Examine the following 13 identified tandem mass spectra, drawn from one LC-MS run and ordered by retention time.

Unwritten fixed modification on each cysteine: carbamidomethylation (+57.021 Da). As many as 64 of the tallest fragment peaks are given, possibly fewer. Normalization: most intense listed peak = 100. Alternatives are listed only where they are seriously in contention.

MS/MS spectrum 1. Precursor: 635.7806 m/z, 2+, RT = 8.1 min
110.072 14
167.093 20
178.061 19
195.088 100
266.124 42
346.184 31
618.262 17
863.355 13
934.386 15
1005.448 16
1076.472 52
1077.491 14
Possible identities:
1. GHAAASWEDGNR (strong, 90%)
Modified residues: none | Matched intensity: 86% | Protein match: TonB-dependent receptor (MXAN_0518, Q1DEY6) | Measured neutral mass: 1269.547 Da
Explained peaks:
* 110.072 = immonium H
* 167.093 = a2
* 195.088 = b2
* 266.124 = b3
* 346.184 = y3
* 863.355 = y7
* 934.386 = y8
* 1005.448 = y9
* 1076.472 = y10

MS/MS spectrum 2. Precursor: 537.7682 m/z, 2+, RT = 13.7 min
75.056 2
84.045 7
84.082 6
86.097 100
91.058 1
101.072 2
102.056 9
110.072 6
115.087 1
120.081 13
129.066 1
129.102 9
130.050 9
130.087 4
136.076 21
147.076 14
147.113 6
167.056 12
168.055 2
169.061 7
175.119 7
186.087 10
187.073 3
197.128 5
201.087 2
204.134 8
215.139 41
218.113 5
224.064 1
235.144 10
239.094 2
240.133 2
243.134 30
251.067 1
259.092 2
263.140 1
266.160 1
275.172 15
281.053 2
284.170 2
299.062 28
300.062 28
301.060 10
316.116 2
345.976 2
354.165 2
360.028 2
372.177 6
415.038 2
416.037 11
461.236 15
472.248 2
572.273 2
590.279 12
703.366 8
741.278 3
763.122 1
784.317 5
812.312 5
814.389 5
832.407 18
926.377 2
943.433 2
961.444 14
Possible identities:
1. IEELEGEAGK (very strong, 99%)
Modified residues: none | Matched intensity: 59% | Protein match: Phasin family protein (MXAN_3079, Q1D7U1) | Measured neutral mass: 1073.522 Da
Explained peaks:
* 84.045 = immonium E-H2O
* 84.082 = immonium K-NH3
* 86.097 = immonium L/I
* 101.072 = internal AG-CO
* 102.056 = immonium E
* 129.066 = internal AG
* 129.102 = y1-H2O
* 130.087 = y1-NH3
* 147.113 = y1
* 169.061 = internal EG-H2O
* 187.073 = internal EG
* 201.087 = internal EA
* 204.134 = y2
* 215.139 = a2
* 243.134 = b2
* 259.092 = internal EE
* 275.172 = y3
* 316.116 = internal EGE
* 354.165 = b3-H2O
* 372.177 = b3
* 461.236 = y5
* 572.273 = y6-H2O
* 590.279 = y6
* 703.366 = y7
* 814.389 = y8-H2O
* 832.407 = y8
* 943.433 = y9-H2O
* 961.444 = y9

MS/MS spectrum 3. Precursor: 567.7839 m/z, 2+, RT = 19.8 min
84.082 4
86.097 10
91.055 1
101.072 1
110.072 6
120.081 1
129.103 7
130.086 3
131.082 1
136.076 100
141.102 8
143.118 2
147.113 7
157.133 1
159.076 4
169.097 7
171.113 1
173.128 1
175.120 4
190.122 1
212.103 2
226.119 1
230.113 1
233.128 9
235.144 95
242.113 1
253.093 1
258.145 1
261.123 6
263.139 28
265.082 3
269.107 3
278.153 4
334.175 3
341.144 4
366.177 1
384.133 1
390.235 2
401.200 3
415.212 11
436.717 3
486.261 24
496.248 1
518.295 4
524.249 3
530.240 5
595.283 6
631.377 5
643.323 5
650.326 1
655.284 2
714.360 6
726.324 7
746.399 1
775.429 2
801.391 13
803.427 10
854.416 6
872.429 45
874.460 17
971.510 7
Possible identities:
1. YVASALDHMK (very strong, 99%)
Modified residues: none | Matched intensity: 74% | Protein match: TonB dependent receptor (MXAN_5023, Q1D2E5) | Measured neutral mass: 1133.553 Da
Explained peaks:
* 84.082 = immonium K-NH3
* 86.097 = immonium L/I
* 110.072 = immonium H
* 129.103 = y1-H2O
* 130.086 = y1-NH3
* 131.082 = internal AS-CO
* 136.076 = immonium Y
* 143.118 = internal VA-CO
* 147.113 = y1
* 159.076 = internal AS
* 171.113 = internal VA
* 212.103 = internal ASA-H2O
* 230.113 = internal ASA
* 235.144 = a2
* 253.093 = internal DH
* 258.145 = internal VAS
* 261.123 = y2-NH3
* 263.139 = b2
* 269.107 = internal HM
* 278.153 = y2
* 334.175 = b3
* 366.177 = internal LDH
* 384.133 = internal DHM
* 401.200 = y7++
* 415.212 = y3
* 436.717 = y8++
* 530.240 = y4
* 643.323 = y5
* 714.360 = y6
* 801.391 = y7
* 854.416 = y8-H2O
* 872.429 = y8

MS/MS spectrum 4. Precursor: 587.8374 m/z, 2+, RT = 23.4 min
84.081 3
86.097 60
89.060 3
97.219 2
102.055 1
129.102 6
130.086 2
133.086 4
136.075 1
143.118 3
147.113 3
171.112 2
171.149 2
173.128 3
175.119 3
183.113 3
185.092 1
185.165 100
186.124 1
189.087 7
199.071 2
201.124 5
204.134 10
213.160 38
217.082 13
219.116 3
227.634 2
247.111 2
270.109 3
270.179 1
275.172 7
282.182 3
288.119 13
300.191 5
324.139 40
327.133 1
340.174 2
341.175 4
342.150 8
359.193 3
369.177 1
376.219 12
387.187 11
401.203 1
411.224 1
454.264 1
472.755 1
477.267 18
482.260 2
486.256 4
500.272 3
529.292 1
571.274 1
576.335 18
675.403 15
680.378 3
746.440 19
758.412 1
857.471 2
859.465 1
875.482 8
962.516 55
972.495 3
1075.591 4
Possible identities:
1. VLSEAVVTTAGK (very strong, 99%)
Modified residues: none | Matched intensity: 83% | Protein match: TonB dependent receptor (MXAN_4559, Q1D3P6) | Measured neutral mass: 1173.660 Da
Explained peaks:
* 84.081 = immonium K-NH3
* 86.097 = immonium L/I
* 102.055 = immonium E
* 129.102 = y1-H2O
* 130.086 = y1-NH3
* 143.118 = internal AV-CO
* 147.113 = y1
* 171.112 = internal AV
* 173.128 = internal LS-CO
* 183.113 = internal LS-H2O
* 185.165 = a2
* 186.124 = y2-H2O
* 189.087 = internal SE-CO
* 199.071 = internal SE-H2O
* 201.124 = internal LS
* 204.134 = y2
* 213.160 = b2
* 217.082 = internal SE
* 270.109 = internal SEA-H2O
* 270.179 = internal AVV
* 275.172 = y3
* 282.182 = b3-H2O
* 288.119 = internal SEA
* 300.191 = b3
* 359.193 = y4-NH3
* 376.219 = y4
* 387.187 = internal SEAV
* 401.203 = internal LSEA
* 411.224 = b4-H2O
* 472.755 = y10-H2O++
* 477.267 = y5
* 482.260 = b5-H2O
* 500.272 = b5
* 576.335 = y6
* 675.403 = y7
* 746.440 = y8
* 857.471 = y9-H2O
* 875.482 = y9
* 962.516 = y10
* 1075.591 = y11

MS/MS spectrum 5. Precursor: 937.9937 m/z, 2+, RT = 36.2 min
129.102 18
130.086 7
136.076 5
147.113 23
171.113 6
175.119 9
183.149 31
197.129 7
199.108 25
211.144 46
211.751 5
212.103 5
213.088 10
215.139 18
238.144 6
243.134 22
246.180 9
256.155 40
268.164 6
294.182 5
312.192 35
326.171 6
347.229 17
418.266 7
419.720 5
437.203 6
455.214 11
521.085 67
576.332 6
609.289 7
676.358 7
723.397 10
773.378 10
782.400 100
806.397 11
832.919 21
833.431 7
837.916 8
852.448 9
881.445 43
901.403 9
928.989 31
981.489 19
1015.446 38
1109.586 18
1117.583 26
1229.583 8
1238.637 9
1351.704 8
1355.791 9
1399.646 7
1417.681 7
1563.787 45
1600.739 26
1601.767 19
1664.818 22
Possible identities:
1. LPTPDLEKEEFGTATVK (very strong, 99%)
Modified residues: none | Matched intensity: 66% | Protein match: Iron-sulfur cluster binding protein (MXAN_0286, Q1DFK7) | Measured neutral mass: 1873.973 Da
Explained peaks:
* 129.102 = y1-H2O
* 130.086 = y1-NH3
* 147.113 = y1
* 171.113 = internal PT-CO
* 183.149 = a2
* 199.108 = internal PT
* 211.144 = b2
* 213.088 = internal PD
* 215.139 = internal LE-CO
* 243.134 = internal LE
* 246.180 = y2
* 294.182 = b3-H2O
* 312.192 = b3
* 326.171 = internal PDL
* 347.229 = y3
* 418.266 = y4
* 455.214 = internal PDLE
* 576.332 = y6
* 676.358 = y12++
* 723.397 = y7
* 782.400 = y14++
* 806.397 = b15-H2O++
* 832.919 = y15++
* 852.448 = y8
* 881.445 = y16++
* 928.989 = precursor-H2O++
* 981.489 = y9
* 1109.586 = y10
* 1238.637 = y11
* 1351.704 = y12
* 1563.787 = y14
* 1664.818 = y15

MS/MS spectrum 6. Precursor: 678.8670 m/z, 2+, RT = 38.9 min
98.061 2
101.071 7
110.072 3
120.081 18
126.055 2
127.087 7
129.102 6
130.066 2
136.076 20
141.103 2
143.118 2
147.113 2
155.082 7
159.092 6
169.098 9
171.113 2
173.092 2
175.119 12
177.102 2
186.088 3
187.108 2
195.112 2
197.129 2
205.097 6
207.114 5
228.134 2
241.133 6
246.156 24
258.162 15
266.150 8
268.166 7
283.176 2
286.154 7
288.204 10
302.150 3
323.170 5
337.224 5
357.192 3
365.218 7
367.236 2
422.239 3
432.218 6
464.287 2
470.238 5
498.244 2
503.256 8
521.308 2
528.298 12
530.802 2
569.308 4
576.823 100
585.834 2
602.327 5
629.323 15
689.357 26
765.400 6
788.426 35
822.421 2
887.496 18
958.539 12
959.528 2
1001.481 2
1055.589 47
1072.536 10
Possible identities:
1. FGPPAVVSVAGEAR (very strong, 99%)
Modified residues: none | Matched intensity: 73% | Protein match: Uncharacterized protein (MXAN_5697, Q1D0I8) | Measured neutral mass: 1355.719 Da
Explained peaks:
* 120.081 = immonium F
* 127.087 = internal GP-CO
* 141.103 = internal PA-CO
* 143.118 = internal AV-CO
* 155.082 = internal GP
* 169.098 = internal PA
* 171.113 = internal AV
* 175.119 = y1
* 177.102 = a2
* 187.108 = internal VS
* 195.112 = internal PP
* 205.097 = b2
* 228.134 = internal VAG
* 246.156 = y2
* 266.150 = internal PPA
* 268.166 = internal PAV
* 302.150 = b3
* 323.170 = internal GPPA
* 357.192 = y3-H2O
* 365.218 = internal PPAV
* 367.236 = internal PAVV
* 432.218 = y4
* 464.287 = internal PPAVV
* 470.238 = b5
* 503.256 = y5
* 528.298 = y11++
* 569.308 = b6
* 576.823 = y12++
* 602.327 = y6
* 689.357 = y7
* 788.426 = y8
* 887.496 = y9
* 958.539 = y10
* 1055.589 = y11

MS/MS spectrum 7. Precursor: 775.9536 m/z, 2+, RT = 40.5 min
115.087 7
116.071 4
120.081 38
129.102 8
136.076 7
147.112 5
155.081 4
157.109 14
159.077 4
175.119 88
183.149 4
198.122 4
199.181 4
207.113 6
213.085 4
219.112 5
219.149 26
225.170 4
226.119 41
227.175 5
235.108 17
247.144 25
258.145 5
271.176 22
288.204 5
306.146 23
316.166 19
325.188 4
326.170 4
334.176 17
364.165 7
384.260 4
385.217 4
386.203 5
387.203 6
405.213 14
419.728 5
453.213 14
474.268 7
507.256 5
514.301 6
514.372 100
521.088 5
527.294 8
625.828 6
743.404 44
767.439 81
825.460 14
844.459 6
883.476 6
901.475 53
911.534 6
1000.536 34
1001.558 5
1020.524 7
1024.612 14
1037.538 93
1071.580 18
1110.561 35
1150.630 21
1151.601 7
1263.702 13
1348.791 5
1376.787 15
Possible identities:
1. RLQELNAPDIIIR (very strong, 99%)
Modified residues: none | Matched intensity: 48% | Protein match: DNA-directed RNA polymerase subunit beta' (rpoC, Q1D7U2) | Measured neutral mass: 1549.893 Da
Explained peaks:
* 157.109 = y1-H2O
* 175.119 = y1
* 199.181 = internal II-CO
* 213.085 = internal PD
* 227.175 = internal II
* 271.176 = y2-NH3
* 288.204 = y2
* 326.170 = internal PDI
* 384.260 = y3-NH3
* 514.372 = y4
* 527.294 = b4
* 767.439 = precursor-NH3++
* 825.460 = b7
* 911.534 = y8
* 1020.524 = b9-NH3
* 1024.612 = y9
* 1037.538 = b9
* 1150.630 = b10
* 1263.702 = b11
* 1348.791 = a12
* 1376.787 = b12
Further peaks fit a co-eluting peptide: VFSFAVGTPTAAQQK, charge 2, m/z 776.41; its peaks: y1 147.112, b2 247.144, b3 334.176, y4 474.268, y7 743.404, y8 844.459, y9 901.475, y10 1000.536, y11 1071.580

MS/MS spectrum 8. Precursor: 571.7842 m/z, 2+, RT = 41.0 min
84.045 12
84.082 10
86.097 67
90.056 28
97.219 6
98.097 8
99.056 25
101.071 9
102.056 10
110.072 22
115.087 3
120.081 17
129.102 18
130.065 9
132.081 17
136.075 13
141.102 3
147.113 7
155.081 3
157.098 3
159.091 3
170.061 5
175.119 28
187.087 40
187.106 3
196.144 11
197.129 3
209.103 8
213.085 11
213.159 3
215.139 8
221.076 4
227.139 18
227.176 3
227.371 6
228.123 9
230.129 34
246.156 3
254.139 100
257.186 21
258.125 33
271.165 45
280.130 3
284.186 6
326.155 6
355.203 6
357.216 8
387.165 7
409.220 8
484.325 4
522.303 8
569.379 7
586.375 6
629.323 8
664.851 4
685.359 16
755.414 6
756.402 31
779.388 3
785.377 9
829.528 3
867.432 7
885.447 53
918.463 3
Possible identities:
1. AWEAYLYAR (very strong, 99%)
Modified residues: none | Matched intensity: 35% | Protein match: Lipid A deacylase LpxR family protein (MXAN_3807, Q1D5T4) | Measured neutral mass: 1141.554 Da
Explained peaks:
* 84.045 = immonium E-H2O
* 86.097 = immonium L/I
* 102.056 = immonium E
* 136.075 = immonium Y
* 159.091 = immonium W
* 175.119 = y1
* 230.129 = a2
* 246.156 = y2
* 258.125 = b2
* 387.165 = b3
* 409.220 = y3
* 522.303 = y4
* 756.402 = y6
* 867.432 = y7-H2O
* 885.447 = y7

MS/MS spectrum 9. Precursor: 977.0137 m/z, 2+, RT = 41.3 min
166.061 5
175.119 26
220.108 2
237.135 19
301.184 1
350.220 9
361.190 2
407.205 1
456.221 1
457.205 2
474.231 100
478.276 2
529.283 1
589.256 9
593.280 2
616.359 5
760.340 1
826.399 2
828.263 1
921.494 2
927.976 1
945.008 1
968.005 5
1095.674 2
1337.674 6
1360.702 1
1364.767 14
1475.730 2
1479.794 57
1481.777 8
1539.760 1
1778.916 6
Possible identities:
1. VFNVRPGLIVGPDDPSDR (strong, 90%)
Modified residues: none | Matched intensity: 78% | Measured neutral mass: 1952.013 Da
Explained peaks:
* 175.119 = y1
* 361.190 = b3
* 456.221 = y4-H2O
* 457.205 = y4-NH3
* 474.231 = y4
* 589.256 = y5
* 616.359 = b5
* 968.005 = precursor-H2O++
* 1095.674 = b10
* 1337.674 = y13
* 1364.767 = b13
* 1479.794 = b14
* 1778.916 = b17

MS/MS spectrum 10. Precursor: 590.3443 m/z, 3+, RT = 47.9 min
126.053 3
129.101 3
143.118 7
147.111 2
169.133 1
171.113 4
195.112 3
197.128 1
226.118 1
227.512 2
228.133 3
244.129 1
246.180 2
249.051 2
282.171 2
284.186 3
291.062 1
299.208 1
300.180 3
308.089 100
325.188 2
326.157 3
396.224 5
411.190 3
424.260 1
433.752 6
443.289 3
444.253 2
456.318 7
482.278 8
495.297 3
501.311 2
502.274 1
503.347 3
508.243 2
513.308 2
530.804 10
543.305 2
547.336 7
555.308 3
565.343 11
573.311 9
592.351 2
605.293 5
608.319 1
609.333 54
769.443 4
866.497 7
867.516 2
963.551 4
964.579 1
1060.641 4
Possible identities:
1. AVGVSVPVPPPPTDPIVK (very strong, 99%)
Modified residues: none | Matched intensity: 28% | Protein match: Matrix-associated zinc metalloprotease FibA (fibA, Q1CZD2) | Measured neutral mass: 1768.011 Da
Explained peaks:
* 129.101 = y1-H2O
* 143.118 = a2
* 147.111 = y1
* 171.113 = b2
* 226.118 = internal GVS-H2O
* 228.133 = b3
* 244.129 = internal GVS
* 246.180 = y2
* 396.224 = b5-H2O
* 411.190 = internal PPTD
* 433.752 = y8++
* 456.318 = y4
* 482.278 = y9++
* 495.297 = b6-H2O
* 513.308 = b6
* 530.804 = y10++
* 592.351 = b7-H2O
* 605.293 = internal PPPPTD
* 769.443 = y7
* 866.497 = y8
* 963.551 = y9

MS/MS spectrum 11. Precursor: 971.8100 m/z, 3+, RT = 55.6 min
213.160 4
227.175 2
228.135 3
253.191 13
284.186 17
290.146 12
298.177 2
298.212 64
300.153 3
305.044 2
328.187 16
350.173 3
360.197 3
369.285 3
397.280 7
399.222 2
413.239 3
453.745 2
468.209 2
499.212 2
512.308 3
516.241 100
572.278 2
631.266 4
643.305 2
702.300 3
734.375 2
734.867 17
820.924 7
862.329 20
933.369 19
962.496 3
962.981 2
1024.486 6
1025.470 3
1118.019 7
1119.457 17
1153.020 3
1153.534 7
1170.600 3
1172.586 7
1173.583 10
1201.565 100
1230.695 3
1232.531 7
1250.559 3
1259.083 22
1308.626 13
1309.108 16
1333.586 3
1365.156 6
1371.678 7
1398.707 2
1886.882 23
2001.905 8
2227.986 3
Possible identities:
1. ALLVDPAGEGRPIQYTLWACADPEDR (very strong, 99%)
Modified residues: only the fixed ones | Matched intensity: 70% | Protein match: Lipoprotein (MXAN_0822, Q1DE38) | Measured neutral mass: 2912.408 Da
Explained peaks:
* 213.160 = internal LV
* 227.175 = internal LL
* 290.146 = y2
* 298.212 = b3
* 328.187 = internal LVD
* 369.285 = a4
* 397.280 = b4
* 499.212 = y4-NH3
* 512.308 = b5
* 516.241 = y4
* 631.266 = y5
* 702.300 = y6
* 862.329 = y7
* 933.369 = y8
* 1024.486 = y17++
* 1119.457 = y9
* 1153.020 = y20++
* 1201.565 = y21++
* 1232.531 = y10
* 1250.559 = y22-NH3++
* 1259.083 = y22++
* 1308.626 = y23++
* 1333.586 = y11
* 1365.156 = y24++

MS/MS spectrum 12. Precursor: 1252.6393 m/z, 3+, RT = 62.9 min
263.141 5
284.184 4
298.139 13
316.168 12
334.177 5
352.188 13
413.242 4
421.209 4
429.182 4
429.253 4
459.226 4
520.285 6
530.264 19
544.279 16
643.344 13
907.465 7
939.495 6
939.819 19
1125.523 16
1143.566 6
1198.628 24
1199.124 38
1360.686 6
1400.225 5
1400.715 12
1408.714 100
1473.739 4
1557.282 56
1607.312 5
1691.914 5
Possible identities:
1. MLALDVPAEPPPEPPNPLAVRPLTDAQNYEPFTR (strong, 90%)
Modified residues: none | Matched intensity: 75% | Protein match: TolB protein protein (MXAN_2422, Q1D9N1) | Measured neutral mass: 3754.896 Da
Explained peaks:
* 298.139 = internal PAE
* 316.168 = b3
* 421.209 = internal EPPP
* 429.253 = b4
* 520.285 = y4
* 544.279 = b5
* 643.344 = b6
* 1125.523 = y9
* 1198.628 = y21++
* 1199.124 = y21++ M+1
* 1360.686 = b13
* 1400.225 = y25-NH3++
* 1400.715 = y25-NH3++ M+1
* 1408.714 = y25++
* 1557.282 = y28++

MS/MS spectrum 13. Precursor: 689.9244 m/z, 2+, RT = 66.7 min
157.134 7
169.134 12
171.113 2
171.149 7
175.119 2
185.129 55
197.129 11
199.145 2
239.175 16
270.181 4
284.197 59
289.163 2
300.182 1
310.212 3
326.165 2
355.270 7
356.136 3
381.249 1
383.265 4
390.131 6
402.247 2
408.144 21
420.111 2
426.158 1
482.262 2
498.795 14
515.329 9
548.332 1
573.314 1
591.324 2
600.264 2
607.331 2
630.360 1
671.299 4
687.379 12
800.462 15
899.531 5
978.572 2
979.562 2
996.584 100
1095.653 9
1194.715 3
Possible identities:
1. IAVVPVLGDIIGGR (very strong, 99%)
Modified residues: none | Matched intensity: 84% | Protein match: Signal peptide peptidase SppA, 36K type (sppA, Q1D9H3) | Measured neutral mass: 1377.834 Da
Explained peaks:
* 157.134 = a2
* 169.134 = internal VP-CO
* 171.113 = internal AV
* 171.149 = internal VV-CO
* 175.119 = y1
* 185.129 = b2
* 197.129 = internal VP
* 199.145 = internal VV
* 270.181 = internal AVV
* 284.197 = b3
* 289.163 = y3
* 310.212 = internal PVL
* 355.270 = a4
* 383.265 = b4
* 402.247 = y4
* 482.262 = internal PVLGD
* 498.795 = y10++
* 515.329 = y5
* 548.332 = y11++
* 630.360 = y6
* 687.379 = y7
* 800.462 = y8
* 899.531 = y9
* 978.572 = y10-H2O
* 979.562 = y10-NH3
* 996.584 = y10
* 1095.653 = y11
* 1194.715 = y12

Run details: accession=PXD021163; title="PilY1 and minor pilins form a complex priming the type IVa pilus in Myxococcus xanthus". Sample from Myxococcus xanthus DK 1622. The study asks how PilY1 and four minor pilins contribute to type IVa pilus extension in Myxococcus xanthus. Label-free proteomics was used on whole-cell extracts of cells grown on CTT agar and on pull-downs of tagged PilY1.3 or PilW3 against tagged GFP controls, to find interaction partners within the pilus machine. Conditions of this sample: strain: DK1622 derivative. Protease for the digest: trypsin. Data acquired on Q Exactive.